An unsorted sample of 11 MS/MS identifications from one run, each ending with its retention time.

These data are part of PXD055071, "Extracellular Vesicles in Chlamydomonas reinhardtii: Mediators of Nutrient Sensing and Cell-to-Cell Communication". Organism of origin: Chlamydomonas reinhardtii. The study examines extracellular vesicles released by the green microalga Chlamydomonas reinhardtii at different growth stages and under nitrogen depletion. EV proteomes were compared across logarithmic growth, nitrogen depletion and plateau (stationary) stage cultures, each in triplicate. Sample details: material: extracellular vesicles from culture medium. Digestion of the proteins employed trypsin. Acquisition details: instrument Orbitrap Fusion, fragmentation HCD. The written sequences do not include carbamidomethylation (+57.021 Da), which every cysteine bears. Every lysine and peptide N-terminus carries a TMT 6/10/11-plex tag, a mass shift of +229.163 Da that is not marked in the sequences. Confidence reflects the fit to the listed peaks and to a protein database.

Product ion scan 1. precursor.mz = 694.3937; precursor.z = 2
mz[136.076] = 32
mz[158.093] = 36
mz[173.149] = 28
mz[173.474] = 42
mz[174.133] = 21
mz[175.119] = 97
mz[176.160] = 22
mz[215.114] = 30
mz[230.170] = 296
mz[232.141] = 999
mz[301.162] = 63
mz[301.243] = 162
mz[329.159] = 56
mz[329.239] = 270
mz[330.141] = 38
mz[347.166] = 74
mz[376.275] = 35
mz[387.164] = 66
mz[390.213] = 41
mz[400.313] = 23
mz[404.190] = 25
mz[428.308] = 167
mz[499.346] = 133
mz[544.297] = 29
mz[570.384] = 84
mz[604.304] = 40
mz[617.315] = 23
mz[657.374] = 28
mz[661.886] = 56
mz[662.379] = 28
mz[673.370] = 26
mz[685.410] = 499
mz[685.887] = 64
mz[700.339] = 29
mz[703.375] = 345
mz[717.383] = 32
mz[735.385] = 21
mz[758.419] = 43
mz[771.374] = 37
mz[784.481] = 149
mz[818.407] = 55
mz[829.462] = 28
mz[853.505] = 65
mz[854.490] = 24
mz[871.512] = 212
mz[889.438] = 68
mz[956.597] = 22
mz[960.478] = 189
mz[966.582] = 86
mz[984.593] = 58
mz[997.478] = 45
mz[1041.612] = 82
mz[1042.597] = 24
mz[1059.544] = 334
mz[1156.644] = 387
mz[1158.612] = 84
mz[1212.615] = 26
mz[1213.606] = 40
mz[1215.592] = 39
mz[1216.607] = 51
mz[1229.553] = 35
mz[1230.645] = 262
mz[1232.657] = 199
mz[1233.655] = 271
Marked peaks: 232.14 y_2, 685.41 b_5, 1156.64 b_10, 703.38 y_7, 1059.54 y_11, 230.17 cleaved tag, 329.24 b_1, 871.51 b_7, 960.48 y_10, 428.31 b_2, 301.24 a_1, 784.48 b_6, 499.35 b_3, 175.12 y_1, 966.58 b_8-H2O, 570.38 b_4, 1041.61 b_9, 347.17 y_3, 889.44 y_9, 387.16 y_4-NH3, 853.51 b_7-H2O, 984.59 b_8, 329.16 y_3-H2O, 818.41 y_8, 604.30 y_6, 330.14 y_3-NH3, 158.09 y_1-NH3, 215.11 y_2-NH3, 404.19 y_4, 400.31 a_2, 956.60 a_8
Proposed peptide: VVAADVSIGN(deam)GR - confident
Elution time: 18.4 minutes

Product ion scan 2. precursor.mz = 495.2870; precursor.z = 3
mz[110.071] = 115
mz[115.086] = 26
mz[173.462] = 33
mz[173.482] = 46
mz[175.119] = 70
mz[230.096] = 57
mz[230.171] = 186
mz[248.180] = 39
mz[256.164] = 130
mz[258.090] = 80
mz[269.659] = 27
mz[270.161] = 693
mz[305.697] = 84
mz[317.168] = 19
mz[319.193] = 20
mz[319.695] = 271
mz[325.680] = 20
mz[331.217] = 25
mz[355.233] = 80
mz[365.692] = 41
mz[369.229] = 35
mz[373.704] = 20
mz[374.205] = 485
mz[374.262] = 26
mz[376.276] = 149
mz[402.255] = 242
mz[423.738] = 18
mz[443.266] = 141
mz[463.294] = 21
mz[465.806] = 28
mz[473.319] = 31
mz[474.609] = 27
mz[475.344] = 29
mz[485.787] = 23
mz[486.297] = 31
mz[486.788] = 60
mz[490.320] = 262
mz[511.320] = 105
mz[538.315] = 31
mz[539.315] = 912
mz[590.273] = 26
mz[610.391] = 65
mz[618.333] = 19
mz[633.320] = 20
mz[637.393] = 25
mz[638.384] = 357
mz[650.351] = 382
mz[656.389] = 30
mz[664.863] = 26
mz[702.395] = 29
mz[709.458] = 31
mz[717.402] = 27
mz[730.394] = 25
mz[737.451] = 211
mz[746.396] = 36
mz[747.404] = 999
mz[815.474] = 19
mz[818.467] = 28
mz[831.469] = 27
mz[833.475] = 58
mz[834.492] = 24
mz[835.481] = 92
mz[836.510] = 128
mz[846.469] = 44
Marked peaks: 747.40 y_4, 539.32 b_3, 270.16 b_3++, 374.21 y_4++, 650.35 y_3, 638.38 b_4, 319.70 b_4++, 490.32 y_2, 402.26 b_2, 737.45 b_5, 230.17 cleaved tag, 376.28 y_1, 110.07 immonium H, 511.32 a_3, 258.09 int PC, 610.39 a_4, 230.10 int PC-CO, 846.47 y_5, 365.69 y_4-NH3++, 369.23 b_5++, 709.46 a_5, 374.26 a_2, 331.22 b_1, 325.68 y_3++, 633.32 y_3-NH3, 317.17 y_3-NH3++, 423.74 y_5++
Proposed peptide: TAHVVPCNK - confident
Elution time: 9.9 minutes

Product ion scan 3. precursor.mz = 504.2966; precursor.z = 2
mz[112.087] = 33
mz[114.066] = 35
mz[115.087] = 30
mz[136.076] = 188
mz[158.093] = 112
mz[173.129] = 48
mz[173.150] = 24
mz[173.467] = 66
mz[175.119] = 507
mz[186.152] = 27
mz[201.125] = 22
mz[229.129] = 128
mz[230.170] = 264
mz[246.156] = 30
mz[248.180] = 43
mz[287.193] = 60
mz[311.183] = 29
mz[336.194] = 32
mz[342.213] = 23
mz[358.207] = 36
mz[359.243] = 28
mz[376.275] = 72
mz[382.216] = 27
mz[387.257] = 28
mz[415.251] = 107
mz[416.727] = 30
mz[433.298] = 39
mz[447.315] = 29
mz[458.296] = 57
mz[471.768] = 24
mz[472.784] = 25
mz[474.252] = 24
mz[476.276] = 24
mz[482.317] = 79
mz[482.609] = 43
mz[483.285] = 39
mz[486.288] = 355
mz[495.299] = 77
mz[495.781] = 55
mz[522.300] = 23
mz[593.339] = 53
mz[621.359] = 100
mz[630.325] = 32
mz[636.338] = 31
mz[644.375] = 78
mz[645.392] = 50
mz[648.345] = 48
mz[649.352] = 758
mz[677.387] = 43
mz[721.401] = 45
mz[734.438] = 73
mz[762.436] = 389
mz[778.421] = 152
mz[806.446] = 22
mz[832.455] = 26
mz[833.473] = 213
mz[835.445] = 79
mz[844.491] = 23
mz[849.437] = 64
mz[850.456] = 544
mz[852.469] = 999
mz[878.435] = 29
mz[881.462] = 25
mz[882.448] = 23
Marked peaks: 649.35 b_4, 175.12 y_1, 762.44 b_5, 486.29 b_3, 230.17 cleaved tag, 833.47 b_6, 136.08 immonium Y, 229.13 y_2-NH3, 158.09 y_1-NH3, 415.25 b_2, 621.36 a_4, 734.44 a_5, 287.19 b_1, 458.30 a_3, 495.78 prec-NH3++, 593.34 y_5, 721.40 y_6, 112.09 immonium R-NH3, 246.16 y_2, 387.26 a_2, 359.24 y_3, 342.21 y_3-NH3, 522.30 y_4
Proposed peptide: GQAYIAR - confident
Elution time: 9.0 minutes

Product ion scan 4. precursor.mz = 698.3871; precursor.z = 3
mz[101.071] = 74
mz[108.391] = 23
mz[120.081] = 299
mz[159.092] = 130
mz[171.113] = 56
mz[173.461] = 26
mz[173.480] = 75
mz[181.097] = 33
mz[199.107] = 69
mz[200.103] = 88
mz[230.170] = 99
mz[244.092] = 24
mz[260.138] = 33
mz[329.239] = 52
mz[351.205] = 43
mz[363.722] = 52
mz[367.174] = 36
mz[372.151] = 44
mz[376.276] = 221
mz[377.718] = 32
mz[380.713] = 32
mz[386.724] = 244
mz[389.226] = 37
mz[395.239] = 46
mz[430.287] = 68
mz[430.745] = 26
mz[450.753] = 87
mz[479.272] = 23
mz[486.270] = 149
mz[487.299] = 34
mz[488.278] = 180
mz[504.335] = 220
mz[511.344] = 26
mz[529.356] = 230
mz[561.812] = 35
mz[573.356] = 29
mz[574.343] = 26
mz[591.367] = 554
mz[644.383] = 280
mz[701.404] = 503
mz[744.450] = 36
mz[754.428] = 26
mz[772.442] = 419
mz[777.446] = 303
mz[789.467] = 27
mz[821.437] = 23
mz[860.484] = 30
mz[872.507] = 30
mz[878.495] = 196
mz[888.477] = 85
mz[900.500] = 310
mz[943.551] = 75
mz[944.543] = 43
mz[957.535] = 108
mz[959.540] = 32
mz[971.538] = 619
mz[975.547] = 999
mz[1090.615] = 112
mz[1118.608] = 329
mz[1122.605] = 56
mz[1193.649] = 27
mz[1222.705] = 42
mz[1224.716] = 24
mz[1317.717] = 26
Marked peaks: 975.55 y_6, 971.54 b_8, 591.37 y_3, 701.40 b_5, 772.44 b_6, 1118.61 b_9, 900.50 b_7, 777.45 y_4, 120.08 immonium F, 644.38 b_4, 529.36 b_3, 376.28 y_1, 504.34 y_2, 878.50 y_5, 488.28 y_6++, 159.09 immonium W, 1090.62 a_9, 957.54 y_6-H2O, 230.17 cleaved tag, 200.10 int AQ, 101.07 immonium Q, 199.11 int PT, 430.29 b_2, 171.11 int PT-CO, 329.24 b_1, 372.15 int N(deam)GAQ, 389.23 y_4++, 744.45 a_6, 561.81 y_7++, 181.10 int PT-H2O, 380.71 y_4-NH3++, 860.48 y_5-H2O, 872.51 a_7, 573.36 y_3-H2O, 1193.65 y_8, 574.34 y_3-NH3, 754.43 b_6-H2O, 430.75 y_5-H2O++, 511.34 b_3-H2O, 244.09 int N(deam)GA, 479.27 y_6-H2O++
Proposed peptide: VTVN(deam)GAQAFPTWSQK - confident
Elution time: 27.1 minutes

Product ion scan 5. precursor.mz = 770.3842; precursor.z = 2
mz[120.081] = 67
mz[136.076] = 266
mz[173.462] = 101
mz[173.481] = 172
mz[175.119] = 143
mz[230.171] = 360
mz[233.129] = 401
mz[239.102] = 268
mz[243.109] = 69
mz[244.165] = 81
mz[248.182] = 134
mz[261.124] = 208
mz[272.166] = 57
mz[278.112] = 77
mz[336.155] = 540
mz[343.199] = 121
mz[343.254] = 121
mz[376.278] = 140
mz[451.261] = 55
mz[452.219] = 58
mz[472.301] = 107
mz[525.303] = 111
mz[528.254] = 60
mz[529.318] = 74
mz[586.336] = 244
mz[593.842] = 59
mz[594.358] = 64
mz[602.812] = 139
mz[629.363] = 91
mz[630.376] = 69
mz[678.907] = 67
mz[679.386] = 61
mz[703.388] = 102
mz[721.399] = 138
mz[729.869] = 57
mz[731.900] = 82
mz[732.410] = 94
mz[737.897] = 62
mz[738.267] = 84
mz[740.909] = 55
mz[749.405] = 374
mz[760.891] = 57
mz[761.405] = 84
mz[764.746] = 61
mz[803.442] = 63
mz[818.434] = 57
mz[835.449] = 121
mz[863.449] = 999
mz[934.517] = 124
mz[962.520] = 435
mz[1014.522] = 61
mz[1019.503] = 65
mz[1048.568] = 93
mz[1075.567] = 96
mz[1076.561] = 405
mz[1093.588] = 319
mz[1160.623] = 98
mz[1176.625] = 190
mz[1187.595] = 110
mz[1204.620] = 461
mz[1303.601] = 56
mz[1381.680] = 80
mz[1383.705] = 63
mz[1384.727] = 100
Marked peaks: 863.45 b_6, 336.16 y_3, 1204.62 b_9, 962.52 b_7, 1076.56 b_8, 233.13 int PY-CO, 749.41 b_5, 230.17 cleaved tag, 239.10 y_2, 136.08 immonium Y, 586.34 b_4, 261.12 int PY, 1176.63 a_9, 934.52 a_7, 835.45 a_6, 343.25 b_1, 1187.60 b_9-NH3, 472.30 b_2, 1048.57 a_8, 278.11 int YN, 529.32 b_3, 243.11 int NQ
Proposed peptide: LEGGYNVNQPYG - confident
Elution time: 20.0 minutes

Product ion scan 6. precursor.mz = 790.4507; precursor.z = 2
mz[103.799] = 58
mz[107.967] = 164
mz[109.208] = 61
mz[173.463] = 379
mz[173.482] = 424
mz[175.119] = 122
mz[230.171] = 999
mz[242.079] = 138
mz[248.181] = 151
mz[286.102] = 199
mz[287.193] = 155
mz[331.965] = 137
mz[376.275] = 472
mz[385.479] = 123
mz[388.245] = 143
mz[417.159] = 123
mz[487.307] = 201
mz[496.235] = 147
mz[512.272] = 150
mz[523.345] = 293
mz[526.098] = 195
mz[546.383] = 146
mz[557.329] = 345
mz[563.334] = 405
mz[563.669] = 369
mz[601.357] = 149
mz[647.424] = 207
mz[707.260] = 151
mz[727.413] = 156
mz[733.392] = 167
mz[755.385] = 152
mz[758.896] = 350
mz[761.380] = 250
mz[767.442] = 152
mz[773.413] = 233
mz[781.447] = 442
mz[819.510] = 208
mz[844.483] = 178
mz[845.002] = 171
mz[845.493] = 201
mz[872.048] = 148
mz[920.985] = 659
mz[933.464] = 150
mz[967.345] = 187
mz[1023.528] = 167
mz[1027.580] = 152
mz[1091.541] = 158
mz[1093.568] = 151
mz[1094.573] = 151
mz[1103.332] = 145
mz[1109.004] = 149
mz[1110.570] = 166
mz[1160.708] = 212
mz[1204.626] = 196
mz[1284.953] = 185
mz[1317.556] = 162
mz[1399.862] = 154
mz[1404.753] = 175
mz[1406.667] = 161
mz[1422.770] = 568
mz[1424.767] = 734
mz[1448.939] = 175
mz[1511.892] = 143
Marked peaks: 230.17 cleaved tag, 376.28 y_1, 781.45 prec-H2O++, 761.38 b_5, 819.51 y_6, 647.42 y_4, 487.31 b_3, 1204.63 b_10, 1091.54 b_9, 287.19 b_1, 1094.57 y_8 M+1, 1093.57 y_8, 933.46 b_7, 601.36 b_4, 546.38 y_3, 388.25 b_2
Proposed peptide: GTVNCATTGIK - confident
Elution time: 13.7 minutes

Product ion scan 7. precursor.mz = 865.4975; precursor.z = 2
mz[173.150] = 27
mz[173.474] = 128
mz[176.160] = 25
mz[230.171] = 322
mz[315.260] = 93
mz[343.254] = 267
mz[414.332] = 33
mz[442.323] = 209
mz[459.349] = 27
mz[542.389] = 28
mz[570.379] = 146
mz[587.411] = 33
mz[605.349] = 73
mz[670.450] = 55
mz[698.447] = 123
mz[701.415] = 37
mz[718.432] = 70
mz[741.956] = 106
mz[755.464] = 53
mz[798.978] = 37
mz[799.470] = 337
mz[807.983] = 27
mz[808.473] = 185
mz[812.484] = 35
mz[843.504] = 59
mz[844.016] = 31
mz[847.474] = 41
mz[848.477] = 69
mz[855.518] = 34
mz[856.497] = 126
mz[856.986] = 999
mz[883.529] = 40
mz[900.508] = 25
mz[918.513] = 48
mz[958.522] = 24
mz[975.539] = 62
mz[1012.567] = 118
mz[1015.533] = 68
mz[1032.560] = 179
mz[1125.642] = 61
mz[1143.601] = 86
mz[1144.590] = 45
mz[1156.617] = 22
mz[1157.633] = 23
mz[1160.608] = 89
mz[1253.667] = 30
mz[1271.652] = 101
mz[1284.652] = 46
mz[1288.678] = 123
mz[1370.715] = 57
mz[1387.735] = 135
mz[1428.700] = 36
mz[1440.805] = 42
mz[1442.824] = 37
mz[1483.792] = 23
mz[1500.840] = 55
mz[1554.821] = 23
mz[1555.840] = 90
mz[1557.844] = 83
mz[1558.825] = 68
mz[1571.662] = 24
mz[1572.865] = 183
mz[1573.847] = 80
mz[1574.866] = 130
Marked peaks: 856.99 prec-NH3++, 799.47 b_11++, 230.17 cleaved tag, 343.25 b_1, 442.32 b_2, 1032.56 y_8, 570.38 b_3, 1387.74 y_11, 856.50 prec-H2O++, 698.45 b_4, 1288.68 y_10, 1012.57 b_8, 741.96 b_10++, 1271.65 y_10-NH3, 315.26 a_1, 1160.61 y_9, 1143.60 y_9-NH3, 605.35 y_3, 718.43 y_4, 1015.53 y_8-NH3, 975.54 y_7, 1125.64 b_9, 1370.72 y_11-NH3, 670.45 a_4, 755.46 b_5, 918.51 y_6, 847.47 y_5, 883.53 b_7, 701.42 y_4-NH3, 812.48 b_6, 414.33 a_2, 542.39 a_3, 900.51 y_6-H2O, 958.52 y_7-NH3
Proposed peptide: LVQQGGAELKDN - confident
Elution time: 17.3 minutes

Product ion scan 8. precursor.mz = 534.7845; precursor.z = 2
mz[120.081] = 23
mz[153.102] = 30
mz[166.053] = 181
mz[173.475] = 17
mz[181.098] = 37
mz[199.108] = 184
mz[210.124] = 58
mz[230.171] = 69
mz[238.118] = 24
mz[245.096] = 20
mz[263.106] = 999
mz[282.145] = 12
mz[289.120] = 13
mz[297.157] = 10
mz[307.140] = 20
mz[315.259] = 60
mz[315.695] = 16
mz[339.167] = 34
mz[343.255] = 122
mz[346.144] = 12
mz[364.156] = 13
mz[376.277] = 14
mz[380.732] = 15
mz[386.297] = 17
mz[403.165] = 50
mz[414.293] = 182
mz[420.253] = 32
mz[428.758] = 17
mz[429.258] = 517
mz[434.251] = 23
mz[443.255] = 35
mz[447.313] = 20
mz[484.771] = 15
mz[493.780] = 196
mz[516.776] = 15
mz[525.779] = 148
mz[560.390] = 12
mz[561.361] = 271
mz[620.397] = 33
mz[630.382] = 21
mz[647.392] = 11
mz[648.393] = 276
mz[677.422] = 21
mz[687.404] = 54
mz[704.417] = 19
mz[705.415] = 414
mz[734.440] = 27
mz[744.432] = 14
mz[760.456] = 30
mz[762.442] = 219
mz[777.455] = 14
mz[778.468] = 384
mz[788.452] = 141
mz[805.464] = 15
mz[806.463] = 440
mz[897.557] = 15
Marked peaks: 263.11 y_2, 806.46 b_6, 705.42 b_5, 778.47 a_6, 648.39 b_4, 561.36 b_3, 199.11 y_2-CH4SO, 414.29 b_2, 166.05 y_1, 525.78 prec-H2O++, 788.45 b_6-H2O, 343.26 b_1, 230.17 cleaved tag, 315.26 a_1, 687.40 b_5-H2O, 403.17 y_4-H2O, 620.40 a_4, 120.08 immonium F, 630.38 b_4-H2O, 677.42 a_5, 245.10 y_2-H2O, 386.30 a_2, 364.16 y_3, 346.14 y_3-H2O
Proposed peptide: IAFSGTPM(ox) - confident
Elution time: 20.6 minutes

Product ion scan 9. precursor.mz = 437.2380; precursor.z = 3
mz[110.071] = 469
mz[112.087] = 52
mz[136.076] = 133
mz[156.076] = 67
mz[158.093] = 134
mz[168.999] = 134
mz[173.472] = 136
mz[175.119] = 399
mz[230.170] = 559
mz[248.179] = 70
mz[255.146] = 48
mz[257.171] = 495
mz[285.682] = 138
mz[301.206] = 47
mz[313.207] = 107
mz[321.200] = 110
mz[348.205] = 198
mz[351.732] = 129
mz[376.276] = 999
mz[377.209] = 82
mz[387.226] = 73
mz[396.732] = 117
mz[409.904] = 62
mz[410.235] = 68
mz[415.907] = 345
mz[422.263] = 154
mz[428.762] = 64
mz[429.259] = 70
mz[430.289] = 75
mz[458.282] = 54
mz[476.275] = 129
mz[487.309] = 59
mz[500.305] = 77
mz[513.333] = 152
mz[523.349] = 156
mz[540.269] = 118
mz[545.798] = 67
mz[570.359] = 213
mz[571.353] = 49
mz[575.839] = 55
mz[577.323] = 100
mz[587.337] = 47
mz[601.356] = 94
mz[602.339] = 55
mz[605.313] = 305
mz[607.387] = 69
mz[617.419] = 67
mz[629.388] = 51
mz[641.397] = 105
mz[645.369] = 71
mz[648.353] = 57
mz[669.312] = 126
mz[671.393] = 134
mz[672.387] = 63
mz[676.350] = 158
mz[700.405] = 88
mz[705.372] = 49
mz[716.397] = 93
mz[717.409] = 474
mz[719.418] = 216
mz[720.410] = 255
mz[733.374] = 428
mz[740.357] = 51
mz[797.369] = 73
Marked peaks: 376.28 y_1, 230.17 cleaved tag, 257.17 y_2++, 110.07 immonium H, 733.37 b_5-CH4SO, 415.91 prec-CH4SO+++, 605.31 b_3-CH4SO, 570.36 y_3, 676.35 b_4-CH4SO, 513.33 y_2, 285.68 y_3++, 136.08 immonium Y, 476.28 b_2-CH4SO, 669.31 b_3, 540.27 b_2, 321.20 y_4++, 641.40 y_4, 377.21 b_1, 797.37 b_5, 740.36 b_4
Proposed peptide: M(ox)YEAGHK - confident
Elution time: 7.2 minutes

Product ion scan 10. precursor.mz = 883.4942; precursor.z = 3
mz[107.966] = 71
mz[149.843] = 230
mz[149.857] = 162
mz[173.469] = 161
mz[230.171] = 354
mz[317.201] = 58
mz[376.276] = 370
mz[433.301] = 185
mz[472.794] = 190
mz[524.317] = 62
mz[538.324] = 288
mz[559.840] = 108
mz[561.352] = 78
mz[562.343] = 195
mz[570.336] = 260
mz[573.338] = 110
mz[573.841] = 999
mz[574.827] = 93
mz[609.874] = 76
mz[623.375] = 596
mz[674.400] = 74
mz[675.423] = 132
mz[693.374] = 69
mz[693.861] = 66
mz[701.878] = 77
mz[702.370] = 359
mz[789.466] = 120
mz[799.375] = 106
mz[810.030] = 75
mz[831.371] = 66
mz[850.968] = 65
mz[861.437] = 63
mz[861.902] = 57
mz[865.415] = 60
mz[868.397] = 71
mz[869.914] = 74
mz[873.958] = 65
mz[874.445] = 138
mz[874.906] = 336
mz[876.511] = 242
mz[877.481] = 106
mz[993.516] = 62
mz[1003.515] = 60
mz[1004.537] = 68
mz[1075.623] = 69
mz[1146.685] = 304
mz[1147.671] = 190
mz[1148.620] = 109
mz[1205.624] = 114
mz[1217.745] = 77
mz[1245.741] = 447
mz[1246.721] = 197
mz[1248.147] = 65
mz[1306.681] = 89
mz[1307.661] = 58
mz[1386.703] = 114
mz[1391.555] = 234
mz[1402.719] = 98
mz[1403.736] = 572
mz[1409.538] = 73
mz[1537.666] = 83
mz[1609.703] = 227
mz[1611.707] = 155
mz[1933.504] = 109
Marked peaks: 573.84 b_7++, 623.38 b_8++, 1403.74 y_12, 1245.74 b_8, 376.28 y_1, 702.37 y_12++, 230.17 cleaved tag, 1146.69 b_7, 538.32 b_6++, 876.51 y_6, 562.34 y_3, 472.79 b_5++, 433.30 y_2, 675.42 y_4, 789.47 y_5, 1205.62 y_10, 1386.70 y_12-NH3, 1148.62 y_9, 877.48 prec-H2O+++, 1306.68 y_11, 1217.75 a_8, 1075.62 b_6, 693.37 y_12-H2O++, 693.86 y_12-NH3++
Proposed peptide: KSGVNMAVPTGGSQSNIQ(deam)GK - confident
Elution time: 18.5 minutes

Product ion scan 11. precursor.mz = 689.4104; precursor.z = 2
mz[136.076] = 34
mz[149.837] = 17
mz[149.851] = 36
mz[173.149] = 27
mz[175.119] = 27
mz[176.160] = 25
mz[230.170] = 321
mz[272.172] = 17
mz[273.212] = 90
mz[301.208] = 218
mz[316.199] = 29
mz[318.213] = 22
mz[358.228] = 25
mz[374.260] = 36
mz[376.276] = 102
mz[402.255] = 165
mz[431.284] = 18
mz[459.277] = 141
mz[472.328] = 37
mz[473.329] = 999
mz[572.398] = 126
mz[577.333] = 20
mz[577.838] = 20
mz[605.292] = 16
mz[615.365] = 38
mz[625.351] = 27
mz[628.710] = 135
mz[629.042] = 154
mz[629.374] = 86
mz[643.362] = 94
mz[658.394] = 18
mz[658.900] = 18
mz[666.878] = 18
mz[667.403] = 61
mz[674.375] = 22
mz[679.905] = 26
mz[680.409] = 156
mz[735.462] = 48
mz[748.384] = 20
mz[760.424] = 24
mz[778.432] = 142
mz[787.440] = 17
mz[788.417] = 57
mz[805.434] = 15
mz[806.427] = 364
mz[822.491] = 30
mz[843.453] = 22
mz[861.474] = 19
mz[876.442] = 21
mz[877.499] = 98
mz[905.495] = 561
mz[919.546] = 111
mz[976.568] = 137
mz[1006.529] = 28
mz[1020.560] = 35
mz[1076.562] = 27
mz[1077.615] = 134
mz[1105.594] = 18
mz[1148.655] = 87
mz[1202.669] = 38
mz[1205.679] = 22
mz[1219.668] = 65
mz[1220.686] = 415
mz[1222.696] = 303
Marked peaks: 473.33 y_2, 905.50 b_7, 806.43 b_6, 230.17 cleaved tag, 301.21 b_1, 402.26 b_2, 680.41 prec-H2O++, 778.43 a_6, 459.28 b_3, 976.57 y_7, 1077.62 y_8, 572.40 y_3, 919.55 y_6, 376.28 y_1, 877.50 a_7, 643.36 b_5, 273.21 a_1, 788.42 b_6-H2O, 735.46 y_4, 615.37 a_5, 374.26 a_2, 136.08 immonium Y, 822.49 y_5, 625.35 b_5-H2O, 431.28 a_3
Proposed peptide: ATGPSYVPK - confident
Elution time: 15.1 minutes